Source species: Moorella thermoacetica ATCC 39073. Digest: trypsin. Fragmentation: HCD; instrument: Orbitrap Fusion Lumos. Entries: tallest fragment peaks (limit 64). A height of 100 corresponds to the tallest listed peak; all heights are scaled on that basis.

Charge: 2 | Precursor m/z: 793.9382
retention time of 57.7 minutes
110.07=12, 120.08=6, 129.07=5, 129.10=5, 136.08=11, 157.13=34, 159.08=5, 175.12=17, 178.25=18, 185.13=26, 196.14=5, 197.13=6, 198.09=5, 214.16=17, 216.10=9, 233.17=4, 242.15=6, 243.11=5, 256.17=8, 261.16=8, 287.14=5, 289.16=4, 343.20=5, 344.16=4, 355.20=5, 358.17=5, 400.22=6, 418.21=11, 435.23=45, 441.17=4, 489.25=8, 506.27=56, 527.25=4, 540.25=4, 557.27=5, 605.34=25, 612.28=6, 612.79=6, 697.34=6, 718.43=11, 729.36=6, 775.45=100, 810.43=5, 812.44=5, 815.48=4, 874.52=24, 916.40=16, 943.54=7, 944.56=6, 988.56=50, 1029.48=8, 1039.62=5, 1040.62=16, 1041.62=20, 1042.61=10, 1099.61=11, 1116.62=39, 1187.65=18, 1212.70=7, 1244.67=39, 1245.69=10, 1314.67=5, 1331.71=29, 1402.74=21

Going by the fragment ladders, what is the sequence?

The precursor m/z of 793.9382 at charge 2+ translates to a neutral mass of 1585.862 Da.

Take water plus a proton (19.018) as the start and read the y series from the C-terminus:
y1 175.12: +156.10 = R
y3 435.23: +260.11 = tentatively L/I + M(+15.99), or P + Y, order unknown
y4 506.27: +71.04 = A
y5 605.34: +99.07 = V
y6 718.43: +113.09 = L/I
y7 775.45: +57.02 = G
y8 874.52: +99.07 = V
y9 988.56: +114.04 = N
y10 1116.62: +128.06 = Q
y11 1187.65: +71.03 = A
y12 1244.67: +57.02 = G
y13 1331.71: +87.04 = S
y14 1402.74: +71.03 = A
The whole peptide (MH+) lies 184.13 above the last y ion, matching tentatively A + L/I, order unknown

Stepping through the b ions from the N-terminus, beginning from a proton (1.007):
b2 185.13: +184.12 = tentatively A + L/I, order unknown
b3 256.17: +71.04 = A
b4 343.20: +87.03 = S
b5 400.22: +57.02 = G

Sequence with mass gaps: [gap 184.12]ASGAQNVGLVA[gap 260.11]R. L is written for L/I.

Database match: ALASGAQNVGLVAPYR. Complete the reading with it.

- AL: calculated 184.121, observed 184.12
- PY: calculated 260.116, observed 260.11
Peptide mass: 1585.858 Da (calculated).

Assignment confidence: very high
Ion assignments:
175.12 → y1
435.23 → y3
506.27 → y4
605.34 → y5
718.43 → y6
775.45 → y7
874.52 → y8
988.56 → y9
1116.62 → y10
1187.65 → y11
1244.67 → y12
1331.71 → y13
1402.74 → y14
185.13 → b2
256.17 → b3
343.20 → b4
400.22 → b5
418.21 → y3-NH3
489.25 → y4-NH3
157.13 → a2
129.07 → int(GA)
159.08 → int(AS)
198.09 → int(ASG-H2O)
216.10 → int(ASG)
243.11 → int(QN)
287.14 → int(ASGA)
344.16 → int(SGAQ)
136.08 → Imm-Y